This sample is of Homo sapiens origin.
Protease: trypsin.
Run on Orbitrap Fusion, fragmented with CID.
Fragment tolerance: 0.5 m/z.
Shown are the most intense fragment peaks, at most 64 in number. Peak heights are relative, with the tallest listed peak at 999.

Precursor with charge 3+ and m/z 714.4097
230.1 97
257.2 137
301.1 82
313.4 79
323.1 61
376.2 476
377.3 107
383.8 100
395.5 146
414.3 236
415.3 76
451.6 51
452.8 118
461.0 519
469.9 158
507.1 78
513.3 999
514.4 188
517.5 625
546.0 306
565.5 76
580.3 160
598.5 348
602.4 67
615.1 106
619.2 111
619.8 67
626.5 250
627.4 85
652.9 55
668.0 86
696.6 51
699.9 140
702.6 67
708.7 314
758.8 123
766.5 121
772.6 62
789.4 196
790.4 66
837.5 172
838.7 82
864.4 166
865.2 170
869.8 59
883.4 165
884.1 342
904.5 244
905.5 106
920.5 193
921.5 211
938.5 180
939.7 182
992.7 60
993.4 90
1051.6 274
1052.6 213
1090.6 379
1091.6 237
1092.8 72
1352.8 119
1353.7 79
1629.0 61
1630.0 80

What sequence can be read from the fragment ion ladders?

Precursor neutral mass is 2140.207 Da (m/z 714.4097, charge state 3+).

y series, read from the C-terminus, starting from water plus a proton (19.018):
y1 376.2: +357.2 = K(+229.16)
y2 513.3: +137.1 = H
y3 626.5: +113.2 = L/I
y4 789.4: +162.9 = Y
y5 904.5: +115.1 = D
y6 1090.6: +186.1 = W
From the final y ion to the whole peptide (MH+): 1050.6 = residues not identified by this step

b series, read from the N-terminus, beginning at a proton (1.007):
b1 301.1: +300.1 = A with the terminal +229.16
b2 414.3: +113.2 = L/I
b4 598.5: +184.2 = possibly A + L/I, or P + S
b6 766.5: +168.0 = possibly A + P
b7 837.5: +71.0 = A
b8 938.5: +101.0 = T
b9 1051.6: +113.1 = L/I
b11 1352.8: +301.2 = possibly D + W
b13 1629.0: +276.2 = possibly E + F, or E + M(+15.99), or L/I + Y
The last b ion falls 494.2 short of MH+ minus water, which corresponds to possibly H + K(+229.16)

The steps fix (tmt)-AL[184.2 Da][168.0 Da]ATLWDYLHK(tmt), where a mass stands for residues that they leave open. Each L may be isoleucine.

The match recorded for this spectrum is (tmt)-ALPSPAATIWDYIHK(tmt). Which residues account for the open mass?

184.2: PS, 184.085 by calculation
168.0: PA, 168.090 by calculation
The whole peptide comes to 2140.209 Da, against 2140.207 measured.

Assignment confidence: 99%
Annotation:
mz,ion
257.2,y2++
301.1,b1+
376.2,y1+
377.3,y1+ M+1
383.8,b6++
395.5,y4++
414.3,b2+
415.3,b2+ M+1
452.8,y5++
461.0,b8-H2O++
469.9,b8++
513.3,y2+
514.4,y2+ M+1
517.5,b9-H2O++
546.0,y6++
580.3,b4-H2O+
598.5,b4+
602.4,y7++
619.2,b10++
626.5,y3+
627.4,y3+ M+1
652.9,y8++
668.0,b11-H2O++
708.7,parent-H2O+++
758.8,b12++
766.5,b6+
789.4,y4+
790.4,y4+ M+1
837.5,b7+
838.7,b7+ M+1
864.4,y13++
883.4,b14++
904.5,y5+
905.5,y5+ M+1
920.5,b8-H2O+
921.5,y14++
938.5,b8+
1051.6,b9+
1052.6,b9+ M+1
1090.6,y6+
1091.6,y6+ M+1
1352.8,b11+
1353.7,b11+ M+1
1629.0,b13+